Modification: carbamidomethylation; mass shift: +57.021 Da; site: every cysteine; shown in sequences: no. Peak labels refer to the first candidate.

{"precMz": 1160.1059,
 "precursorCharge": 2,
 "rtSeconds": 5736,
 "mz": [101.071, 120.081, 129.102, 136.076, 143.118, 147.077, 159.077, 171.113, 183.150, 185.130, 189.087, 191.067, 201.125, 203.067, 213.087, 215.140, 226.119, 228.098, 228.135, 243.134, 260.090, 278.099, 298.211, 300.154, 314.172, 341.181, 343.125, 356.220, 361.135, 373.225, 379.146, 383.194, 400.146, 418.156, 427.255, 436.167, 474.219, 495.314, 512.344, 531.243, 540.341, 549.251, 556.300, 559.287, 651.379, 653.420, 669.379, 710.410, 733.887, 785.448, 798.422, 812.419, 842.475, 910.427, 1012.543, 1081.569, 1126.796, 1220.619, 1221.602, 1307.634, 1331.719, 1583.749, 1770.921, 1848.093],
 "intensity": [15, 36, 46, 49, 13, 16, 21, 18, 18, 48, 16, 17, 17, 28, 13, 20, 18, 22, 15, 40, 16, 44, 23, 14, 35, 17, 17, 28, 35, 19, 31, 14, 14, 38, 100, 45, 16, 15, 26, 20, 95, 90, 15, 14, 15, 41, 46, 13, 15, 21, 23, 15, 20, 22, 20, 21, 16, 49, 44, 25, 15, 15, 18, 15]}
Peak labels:
ion	m/z
y2	191.067
y3	278.099
y4	379.146
y5	436.167
y6	549.251
y12	1220.619
y13	1307.634
b2	185.130
b3	298.211
b4	427.255
b5	540.341
b6	653.420
b9	1012.543
b16	1770.921
y3-H2O	260.090
y4-H2O	361.135
y5-H2O	418.156
y6-H2O	531.243
b10-H2O	1081.569
a5	512.344
int(GI-CO)	143.118
int(GT)	159.077
int(GI)	171.113
int(TS)	189.087
int(SD)	203.067
int(LE-CO)	215.140
int(LE)	243.134
int(EGI)	300.154
int(ALE)	314.172
int(LEL)	356.220
int(PFK)	373.225
int(PFKEG)	559.287
F immonium	120.081
Assignment: LALELLEETSPFKEGILGTSDG (confident, 99%)
Molecular formula: C103H167N23O37 | Theoretical neutral mass: 2318.1893 Da | Error: +3.4 ppm | Matched intensity: 64% | Observed mass: 2318.197 Da

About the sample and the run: Source species: Marchantia polymorpha. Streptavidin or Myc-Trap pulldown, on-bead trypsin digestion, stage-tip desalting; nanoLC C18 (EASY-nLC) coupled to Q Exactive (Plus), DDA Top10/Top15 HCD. Peptides were generated by digestion with trypsin. Setup: Q Exactive, HCD.